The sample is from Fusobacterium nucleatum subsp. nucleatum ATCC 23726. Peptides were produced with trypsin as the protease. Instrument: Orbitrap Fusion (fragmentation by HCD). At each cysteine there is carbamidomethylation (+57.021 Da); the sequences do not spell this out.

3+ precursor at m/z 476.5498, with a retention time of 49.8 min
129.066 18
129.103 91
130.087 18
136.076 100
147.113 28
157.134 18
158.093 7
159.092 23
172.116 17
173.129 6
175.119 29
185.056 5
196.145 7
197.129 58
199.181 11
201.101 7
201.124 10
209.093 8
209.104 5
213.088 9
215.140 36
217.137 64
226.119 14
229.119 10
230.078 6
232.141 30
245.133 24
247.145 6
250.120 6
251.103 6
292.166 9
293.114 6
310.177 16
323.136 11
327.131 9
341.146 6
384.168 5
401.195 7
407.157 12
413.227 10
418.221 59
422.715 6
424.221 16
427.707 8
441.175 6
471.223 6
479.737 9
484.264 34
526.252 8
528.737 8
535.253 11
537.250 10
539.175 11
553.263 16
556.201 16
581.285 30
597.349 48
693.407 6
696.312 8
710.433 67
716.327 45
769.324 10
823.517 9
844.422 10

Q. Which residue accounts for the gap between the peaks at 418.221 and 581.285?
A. The two peaks differ by 163.064; this matches tyrosine (Y), residue mass 163.063.

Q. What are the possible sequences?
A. YKPDNNDYWGR (99%)

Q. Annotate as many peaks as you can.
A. y1 = 175.119; y2 = 232.141; y3 = 418.221; y4 = 581.285; y5 = 696.312; b2 = 292.166; y1-NH3 = 158.093; y3-NH3 = 401.195; y3-NH3^2 = 201.101; PDN internal = 327.131; PDNN internal = 441.175; PDNND internal = 556.201; immonium Y = 136.076; immonium W = 159.092
Further peaks fit a co-eluting peptide: EIIDNKYENYK, charge 3, m/z 476.91; its peaks: y1 = 147.113; y2 = 310.177; y3 = 424.221; y4 = 553.263; y5 = 716.327; y6 = 844.422